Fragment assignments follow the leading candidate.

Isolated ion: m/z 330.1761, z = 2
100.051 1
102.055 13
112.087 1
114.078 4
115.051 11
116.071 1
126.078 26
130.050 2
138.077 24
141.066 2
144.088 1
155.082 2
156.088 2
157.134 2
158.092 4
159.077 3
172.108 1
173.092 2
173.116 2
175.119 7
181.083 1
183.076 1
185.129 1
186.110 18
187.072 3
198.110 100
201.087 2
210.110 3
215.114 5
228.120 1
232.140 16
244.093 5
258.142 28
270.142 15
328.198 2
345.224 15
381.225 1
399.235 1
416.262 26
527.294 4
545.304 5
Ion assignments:
- y1, 175.119
- y2, 232.140
- y3, 345.224
- y4, 416.262
- y5, 545.304
- b2, 115.051
- b3, 244.093
- y1-NH3, 158.092
- y2-NH3, 215.114
- y3-NH3, 328.198
- y4-NH3, 399.235
- y5-H2O, 527.294
- imm. E, 102.055
- imm. R-NH3, 112.087
Putative peptide: GGEALGR
Confidence in the match: very high, 99%
Alternative assignments: nothing close
Molecular formula: C26H46N10O10
Monoisotopic mass: 658.3398 Da
Share of listed intensity explained: 32%
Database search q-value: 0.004
Measured neutral mass: 658.338 Da
Order taken from the database: none

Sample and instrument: The study's record names Mycobacterium tuberculosis and Homo sapiens. Protein digestion was performed with trypsin. MS instrument: Q Exactive | fragmentation: HCD.